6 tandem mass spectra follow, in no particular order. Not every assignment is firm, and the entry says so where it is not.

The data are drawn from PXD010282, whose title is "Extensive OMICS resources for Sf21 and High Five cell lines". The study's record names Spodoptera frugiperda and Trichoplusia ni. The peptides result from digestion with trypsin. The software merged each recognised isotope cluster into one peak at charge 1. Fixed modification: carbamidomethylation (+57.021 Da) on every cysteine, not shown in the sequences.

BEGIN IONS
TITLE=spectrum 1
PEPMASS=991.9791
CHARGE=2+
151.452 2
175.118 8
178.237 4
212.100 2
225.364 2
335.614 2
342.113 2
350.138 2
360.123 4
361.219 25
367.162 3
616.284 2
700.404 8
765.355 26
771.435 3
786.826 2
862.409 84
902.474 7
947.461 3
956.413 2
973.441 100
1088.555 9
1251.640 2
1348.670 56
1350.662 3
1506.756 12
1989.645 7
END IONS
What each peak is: 175.118 = y1 +R, 700.404 = y6, 771.435 = y7 +A, 902.474 = y8 +M, 1088.555 = y9 +W, 1348.670 = y11 +PY, 1506.756 = y13 +GT, 212.100 = b2-H2O, 360.123 = b3-NH3, 616.284 = b6-H2O
Sequence: QTM(ox)VGTPYWMAPEVVTR as its M+1 isotope
Estimated probability: 99%
Competing matches: none close
PTMs: oxidation on M3; Calculated monoisotopic mass: 1980.9438 Da; Matched intensity: 29%; Order taken from the database: Q1-V4, G5-T6, P7-Y8, P12-T16

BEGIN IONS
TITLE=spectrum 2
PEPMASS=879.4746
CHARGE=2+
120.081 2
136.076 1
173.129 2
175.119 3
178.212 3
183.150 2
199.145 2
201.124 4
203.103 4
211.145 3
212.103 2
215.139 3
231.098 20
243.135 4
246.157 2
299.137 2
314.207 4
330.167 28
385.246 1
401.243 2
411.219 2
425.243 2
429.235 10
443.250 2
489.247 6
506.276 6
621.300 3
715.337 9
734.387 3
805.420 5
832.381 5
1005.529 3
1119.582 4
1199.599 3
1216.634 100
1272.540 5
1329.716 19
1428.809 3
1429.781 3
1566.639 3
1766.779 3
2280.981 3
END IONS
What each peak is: 175.119 = y1 +R, 506.276 = y3 +W(diox)L, 621.300 = y4 +D, 734.387 = y5 +I, 805.420 = y6 +A, 1005.529 = y8 +SL, 1119.582 = y9 +N, 1216.634 = y10 +P, 1329.716 = y11 +L, 231.098 = b2 +TE, 330.167 = b3 +V, 429.235 = b4 +V, 489.247 = y3-NH3, 1199.599 = y10-NH3, 203.103 = a2, 401.243 = a4, 173.129 = internal SL-CO, 183.150 = internal LP-CO, 199.145 = internal VV, 201.124 = internal SL, 211.145 = internal LP, 212.103 = internal PN, 299.137 = internal PNS, 385.246 = internal SLAI
Sequence: TEVVLPNSLAIDW(diox)LR
Estimated probability: 90%
Competing matches: none close
PTMs: dioxidation on W13; Calculated monoisotopic mass: 1756.9359 Da; Precursor error: -0.7 ppm; Matched intensity: 80%; Order taken from the database: T1-E2, S8-L9, W13-L14

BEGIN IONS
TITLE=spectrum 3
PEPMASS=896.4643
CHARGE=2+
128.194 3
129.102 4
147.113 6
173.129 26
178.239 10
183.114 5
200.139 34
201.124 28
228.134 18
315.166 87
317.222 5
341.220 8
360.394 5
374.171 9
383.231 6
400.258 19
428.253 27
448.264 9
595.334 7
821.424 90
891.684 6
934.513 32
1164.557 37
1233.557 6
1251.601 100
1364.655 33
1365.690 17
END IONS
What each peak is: 147.113 = y1 +K, 317.222 = y3 +GL, 448.264 = y4 +M, 595.334 = y5 +F, 821.424 = y7 +PE, 934.513 = y8 +I, 1164.557 = y10 +N(deam)D, 1251.601 = y11 +S, 1364.655 = y12 +L, 201.124 = b2 +TV, 315.166 = b3 +N, 428.253 = b4 +I, 129.102 = y1-H2O, 183.114 = b2-H2O, 173.129 = a2, 400.258 = a4, 200.139 = internal NI-CO, 228.134 = internal NI, 341.220 = internal NIL, 374.171 = internal PEF
Sequence: TVNILSN(deam)DIPEFMGLK
Estimated probability: 95%
Competing matches: none close
PTMs: deamidation on N7; Calculated monoisotopic mass: 1790.9124 Da; Precursor error: +0.9 ppm; Matched intensity: 92%; Order taken from the database: T1-V2, N7-D8, P10-E11, G14-L15

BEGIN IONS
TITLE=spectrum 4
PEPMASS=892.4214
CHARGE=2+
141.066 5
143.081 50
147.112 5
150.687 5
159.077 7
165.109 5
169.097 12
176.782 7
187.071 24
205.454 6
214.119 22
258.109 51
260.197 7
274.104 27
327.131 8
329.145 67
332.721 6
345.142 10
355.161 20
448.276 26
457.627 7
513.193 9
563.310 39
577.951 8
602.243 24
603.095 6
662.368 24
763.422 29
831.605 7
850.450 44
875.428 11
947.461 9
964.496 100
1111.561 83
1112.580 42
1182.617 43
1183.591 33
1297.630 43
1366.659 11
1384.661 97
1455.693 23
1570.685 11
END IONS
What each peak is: 147.112 = y1 +K, 260.197 = y2 +L, 448.276 = y4 +ST, 563.310 = y5 +D, 662.368 = y6 +V, 763.422 = y7 +T, 850.450 = y8 +S, 964.496 = y9 +N, 1111.561 = y10 +F, 1297.630 = y12 +N(deam)A, 1384.661 = y13 +S, 1455.693 = y14 +A, 143.081 = b2 +AA, 214.119 = b3 +A, 329.145 = b4 +D, 602.243 = b7 +ASN(deam), 947.461 = y9-NH3, 1366.659 = y13-H2O, 141.066 = internal AS-H2O, 159.077 = internal AS, 187.071 = internal AD, 258.109 = internal AAD, 274.104 = internal DAS, 345.142 = internal ADAS
Sequence: AAADASN(deam)AFNSTVDSTLK
Estimated probability: 99%
Competing matches: none close
PTMs: deamidation on N7; Calculated monoisotopic mass: 1782.8272 Da; Precursor error: +0.6 ppm; Matched intensity: 77%; Order taken from the database: S15-T16

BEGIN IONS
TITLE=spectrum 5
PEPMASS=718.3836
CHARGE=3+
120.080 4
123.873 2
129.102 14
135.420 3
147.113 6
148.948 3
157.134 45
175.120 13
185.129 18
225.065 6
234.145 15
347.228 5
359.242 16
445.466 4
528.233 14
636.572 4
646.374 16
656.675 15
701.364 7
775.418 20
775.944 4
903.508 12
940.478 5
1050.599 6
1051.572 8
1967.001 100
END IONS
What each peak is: 147.113 = y1 +K, 234.145 = y2 +S, 347.228 = y3 +L, 646.374 = y6 +GLE, 775.418 = y7 +E, 903.508 = y8 +K, 1050.599 = y9 +F, 940.478 = y16^2+, 1967.001 = y17 +S, 185.129 = b2 +AL, 129.102 = y1-H2O, 157.134 = a2, 120.080 = imm(F)
Sequence: ALSSDQKEEIFKEGLELSK as its M+2 isotope
Estimated probability: 90%
Competing matches: none close
PTMs: none; Calculated monoisotopic mass: 2150.1107 Da; Matched intensity: 73%; Order taken from the database: A1-L2, S4-I10, G14-E16

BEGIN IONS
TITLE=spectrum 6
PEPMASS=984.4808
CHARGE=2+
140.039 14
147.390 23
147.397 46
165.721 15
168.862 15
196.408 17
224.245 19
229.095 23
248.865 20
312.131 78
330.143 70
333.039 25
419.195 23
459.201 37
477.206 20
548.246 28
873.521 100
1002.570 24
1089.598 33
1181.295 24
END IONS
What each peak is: 873.521 = y9, 1002.570 = y10 +E, 1089.598 = y11 +S, 229.095 = b2 +(carb)-GQ, 330.143 = b3 +T, 477.206 = b4 +F, 548.246 = b5 +A, 312.131 = b3-H2O, 459.201 = b4-H2O, 419.195 = internal FAEA
Sequence: (carb)-GQTFAEAMSEPGLAFVAAK
Estimated probability: 40%
Competing matches: none close